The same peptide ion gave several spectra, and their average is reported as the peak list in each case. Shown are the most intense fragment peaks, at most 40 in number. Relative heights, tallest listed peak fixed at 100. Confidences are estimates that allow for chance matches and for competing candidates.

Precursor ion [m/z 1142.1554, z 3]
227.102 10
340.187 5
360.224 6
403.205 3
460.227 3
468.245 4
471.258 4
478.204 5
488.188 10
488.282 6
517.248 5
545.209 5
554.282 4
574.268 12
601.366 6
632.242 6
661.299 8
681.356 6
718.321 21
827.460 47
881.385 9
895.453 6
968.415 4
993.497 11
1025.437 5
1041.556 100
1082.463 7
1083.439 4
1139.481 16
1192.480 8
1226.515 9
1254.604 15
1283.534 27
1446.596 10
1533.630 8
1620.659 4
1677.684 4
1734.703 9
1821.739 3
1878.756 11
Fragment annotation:
1283.534 y17
718.321 y10
1139.481 y15
574.268 y8
1878.756 y24
1446.596 y18
1734.703 y22
1226.515 y16
881.385 y11
1192.480 y31(2+)
1533.630 y19
661.299 y9
1082.463 y14
517.248 y7
1025.437 y13
968.415 y12
1677.684 y21
1620.659 y20
460.227 y6
1821.739 y23
403.205 y5
Candidate: SHTTISGGGSRGGGGGGYGSGGSSYGSGGGSYGSGGGGGGGR
Chance of being right: 99%
Other candidates: none
PTMs: none | Matched intensity: 42% | Bonds covered: 21 of 41 | Protein match: Keratin, type II cytoskeletal 1 (KRT1, P04264) | Location: 508-549 | Taxon: Homo sapiens | Order not shown by the fragments: S1-R11, G12-Y18, G38-R42

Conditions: Taxon: Homo sapiens. Which fragmentation method? HCD.